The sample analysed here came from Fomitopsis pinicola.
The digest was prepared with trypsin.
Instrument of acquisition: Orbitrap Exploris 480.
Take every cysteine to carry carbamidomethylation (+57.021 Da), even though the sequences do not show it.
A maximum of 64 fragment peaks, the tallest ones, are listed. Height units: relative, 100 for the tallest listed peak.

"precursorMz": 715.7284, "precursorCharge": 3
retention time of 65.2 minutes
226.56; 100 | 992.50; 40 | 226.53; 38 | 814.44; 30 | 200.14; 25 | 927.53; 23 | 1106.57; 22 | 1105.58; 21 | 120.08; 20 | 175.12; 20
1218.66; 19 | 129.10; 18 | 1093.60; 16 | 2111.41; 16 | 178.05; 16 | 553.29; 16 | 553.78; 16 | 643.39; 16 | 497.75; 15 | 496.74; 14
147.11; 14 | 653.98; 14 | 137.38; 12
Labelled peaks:
mz,ion
147.11,y1 +K
643.39,y6
814.44,y8 +GN
927.53,y9 +L
992.50,b8
496.74,b8++
1105.58,b9 +L
553.29,b9++
1218.66,b10 +L
129.10,y1-H2O
120.08,imm F
Proposed peptide: YFRPAEVELLLGNPAKAEK (probable)
Modifications: none | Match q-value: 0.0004 | Measured neutral mass: 2144.163 Da | Stretches of unproven order: Y1-E8, G12-N13, P14-E18